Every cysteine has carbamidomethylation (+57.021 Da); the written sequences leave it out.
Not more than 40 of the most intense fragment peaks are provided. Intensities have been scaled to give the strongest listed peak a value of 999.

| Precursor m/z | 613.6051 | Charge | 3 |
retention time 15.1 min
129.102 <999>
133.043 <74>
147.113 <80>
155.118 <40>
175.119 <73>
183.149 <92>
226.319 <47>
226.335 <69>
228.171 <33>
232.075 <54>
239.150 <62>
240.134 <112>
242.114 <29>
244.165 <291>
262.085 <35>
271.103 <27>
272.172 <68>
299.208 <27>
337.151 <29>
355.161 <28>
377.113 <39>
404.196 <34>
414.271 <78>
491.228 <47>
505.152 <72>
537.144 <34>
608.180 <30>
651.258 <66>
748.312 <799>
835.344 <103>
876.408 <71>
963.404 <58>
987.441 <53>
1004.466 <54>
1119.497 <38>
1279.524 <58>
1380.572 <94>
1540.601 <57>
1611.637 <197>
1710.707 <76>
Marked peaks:
mz,ion
147.113,y1 +K
244.165,y2 +P
404.196,y3 +C
491.228,y4 +S
651.258,y5 +C
748.312,y6 +P
876.408,y7 +K
1004.466,y8 +Q
1119.497,y9 +D
1279.524,y10 +C
1380.572,y11 +T
1540.601,y12 +C
1611.637,y13 +A
1710.707,y14 +V
228.171,b2 +KV
299.208,b3 +A
835.344,b7
963.404,b8 +Q
129.102,y1-H2O
987.441,y8-NH3
232.075,internal-AC
262.085,internal-CT
377.113,internal-TCD
505.152,internal-PCSC
537.144,internal-CTCD
133.043,imm C(cam)
Best hit: KVACTCDQKPCSCPK, probability 99%
Modifications: only the fixed ones; Formula: C72H123N23O25S4; Matched intensity: 82%; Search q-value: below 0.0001; Protein's organism: Rattus norvegicus; Order taken from the database: none

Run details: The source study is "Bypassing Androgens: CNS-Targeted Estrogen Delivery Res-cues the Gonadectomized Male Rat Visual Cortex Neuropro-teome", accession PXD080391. Taxonomy: Rattus norvegicus. Sample conditions: strain: Brown Norway; material: visual cortex. Enzyme: trypsin. What were the spectra measured on? Orbitrap Exploris 480.